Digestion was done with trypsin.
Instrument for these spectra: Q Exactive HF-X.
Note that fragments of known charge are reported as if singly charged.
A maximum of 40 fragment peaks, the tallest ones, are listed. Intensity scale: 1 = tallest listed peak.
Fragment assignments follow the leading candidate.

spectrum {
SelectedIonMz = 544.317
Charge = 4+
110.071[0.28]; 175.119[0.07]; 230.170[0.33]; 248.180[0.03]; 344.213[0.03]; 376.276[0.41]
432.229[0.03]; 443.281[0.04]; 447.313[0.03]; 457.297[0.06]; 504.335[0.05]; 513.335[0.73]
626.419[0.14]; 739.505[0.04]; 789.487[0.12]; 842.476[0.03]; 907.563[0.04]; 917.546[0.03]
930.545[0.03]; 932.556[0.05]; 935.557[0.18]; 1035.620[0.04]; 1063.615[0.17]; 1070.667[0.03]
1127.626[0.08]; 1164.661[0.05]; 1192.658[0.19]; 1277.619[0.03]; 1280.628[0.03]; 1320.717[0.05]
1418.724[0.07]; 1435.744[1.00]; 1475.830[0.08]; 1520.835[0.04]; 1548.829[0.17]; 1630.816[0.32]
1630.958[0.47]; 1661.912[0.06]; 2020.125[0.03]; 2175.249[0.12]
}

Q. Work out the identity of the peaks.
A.
  376.276 y1 +K[TMT6plex]
  513.335 y2 +H
  626.419 y3 +L
  739.505 y4 +L
  935.557 b5
  1063.615 b6 +Q
  1192.658 b7 +E
  1320.717 b8 +Q
  1435.744 b9 +D
  1548.829 b10 +L
  1661.912 b11 +L
  917.546 b5-H2O
  1418.724 b9-NH3
  907.563 a5
  1035.620 a6
  1164.661 a7
  1520.835 a10
  110.071 imm(H)
  230.170 tag ion

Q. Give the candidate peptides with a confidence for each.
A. [TMT6plex]-SSSSK[TMT6plex]QEQDLLHK[TMT6plex]
Posterior probability: 99%

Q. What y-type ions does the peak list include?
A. y1, y2, y3 and y4.

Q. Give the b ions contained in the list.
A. b5, b6, b7, b8, b9, b10 and b11.